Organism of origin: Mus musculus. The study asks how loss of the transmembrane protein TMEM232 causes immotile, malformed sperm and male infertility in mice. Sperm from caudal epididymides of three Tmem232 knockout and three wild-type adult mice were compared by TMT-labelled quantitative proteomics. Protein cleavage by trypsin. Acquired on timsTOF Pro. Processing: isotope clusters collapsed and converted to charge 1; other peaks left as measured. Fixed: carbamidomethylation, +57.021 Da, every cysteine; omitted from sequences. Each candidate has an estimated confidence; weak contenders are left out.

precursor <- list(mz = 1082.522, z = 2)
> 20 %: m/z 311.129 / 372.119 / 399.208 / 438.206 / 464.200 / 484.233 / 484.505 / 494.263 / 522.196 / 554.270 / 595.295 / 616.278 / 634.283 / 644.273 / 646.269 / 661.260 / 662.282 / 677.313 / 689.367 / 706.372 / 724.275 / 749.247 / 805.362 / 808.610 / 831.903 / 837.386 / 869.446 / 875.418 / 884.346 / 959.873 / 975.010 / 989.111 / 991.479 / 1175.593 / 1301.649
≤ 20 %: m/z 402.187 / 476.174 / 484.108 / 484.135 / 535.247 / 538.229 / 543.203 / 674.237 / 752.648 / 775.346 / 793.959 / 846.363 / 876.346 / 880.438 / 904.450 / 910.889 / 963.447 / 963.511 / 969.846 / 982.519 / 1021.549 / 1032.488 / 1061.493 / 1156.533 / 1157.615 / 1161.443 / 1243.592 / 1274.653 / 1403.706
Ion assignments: y11 1175.593, y15(2+) 831.903, y6 677.313, b6-H2O 644.273, y9 991.479, y16(2+) 875.418, internal PMVA 399.208, a6 634.283, b5-H2O 484.233, b6 662.282, y12 1274.653, y8 904.450
Candidate peptides: {"SVDLSCPMVALSVQNTAESR": "90%"}
Elemental formula: C88H150N26O33S2
Share of listed intensity explained: 29%
Backbone bonds with an ion: 8 of 19
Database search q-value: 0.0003
Protein match: Lamin tail domain-containing protein 2 (Lmntd2, Q0VET5)
Location: 626-645
Residues whose order the peaks leave open: S1-L4, P7-M8, A10-L11, V13-Q14, N15-R20